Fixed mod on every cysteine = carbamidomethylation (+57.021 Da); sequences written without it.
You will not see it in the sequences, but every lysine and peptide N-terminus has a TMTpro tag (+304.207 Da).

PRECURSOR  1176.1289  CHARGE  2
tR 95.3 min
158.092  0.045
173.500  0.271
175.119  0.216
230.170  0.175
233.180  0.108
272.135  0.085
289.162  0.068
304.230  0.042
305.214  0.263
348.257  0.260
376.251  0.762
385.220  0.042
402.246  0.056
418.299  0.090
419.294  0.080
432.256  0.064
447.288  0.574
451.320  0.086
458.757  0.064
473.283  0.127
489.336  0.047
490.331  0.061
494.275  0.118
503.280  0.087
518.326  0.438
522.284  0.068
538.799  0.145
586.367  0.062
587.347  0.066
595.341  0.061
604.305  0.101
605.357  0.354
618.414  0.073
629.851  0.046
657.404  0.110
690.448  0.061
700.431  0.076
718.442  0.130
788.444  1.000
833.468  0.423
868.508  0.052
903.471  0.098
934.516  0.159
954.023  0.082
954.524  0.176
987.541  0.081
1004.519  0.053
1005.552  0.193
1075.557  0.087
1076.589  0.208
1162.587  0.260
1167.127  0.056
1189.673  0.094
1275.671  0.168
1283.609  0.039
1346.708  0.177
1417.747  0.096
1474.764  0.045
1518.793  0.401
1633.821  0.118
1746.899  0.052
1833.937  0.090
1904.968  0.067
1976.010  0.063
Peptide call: AAASLDTAALSATDMALALNR
ID confidence: firm, 99%
Elemental formula: C93[13C]7H172N26[15N]2O34S; Theoretical neutral mass: 2350.2487 Da; Error: -2.3 ppm; Intensity explained: 79%; Cleavages seen: 20 of 20; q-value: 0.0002; Taxon: Rattus norvegicus; Measured neutral mass: 2350.243 Da; Residues whose order the peaks leave open: none
Peak annotations: 175.12 is y1 +R | 289.16 is y2 +N | 402.25 is y3 +L | 473.28 is y4 +A | 586.37 is y5 +L | 657.40 is y6 +A | 788.44 is y7 +M | 903.47 is y8 +D | 1004.52 is y9 +T | 1075.56 is y10 +A | 1162.59 is y11 +S | 1275.67 is y12 +L | 1346.71 is y13 +A | 1417.75 is y14 +A | 1518.79 is y15 +T | 1633.82 is y16 +D | 1746.90 is y17 +L | 1833.94 is y18 +S | 1904.97 is y19 +A | 1976.01 is y20 +A | 376.25 is b1 +A | 447.29 is b2 +A | 518.33 is b3 +A | 605.36 is b4 +S | 718.44 is b5 +L | 833.47 is b6 +D | 934.52 is b7 +T | 1005.55 is b8 +A | 1076.59 is b9 +A | 1189.67 is b10 +L | 158.09 is y1-NH3 | 272.14 is y2-NH3 | 385.22 is y3-NH3 | 587.35 is b4-H2O | 700.43 is b5-H2O | 987.54 is b8-H2O | 348.26 is a1 | 419.29 is a2 | 490.33 is a3 | 690.45 is a5 | 1167.13 is precursor-H2O++ | 305.21 is whole tag

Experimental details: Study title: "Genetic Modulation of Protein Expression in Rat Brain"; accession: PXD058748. The sample was sourced from Rattus norvegicus. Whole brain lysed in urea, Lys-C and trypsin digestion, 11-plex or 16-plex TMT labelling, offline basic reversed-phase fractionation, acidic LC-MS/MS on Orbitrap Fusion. The sample: material: whole brain. Proteolysis: trypsin. Fragmentation was carried out by HCD, with Orbitrap Fusion as the instrument.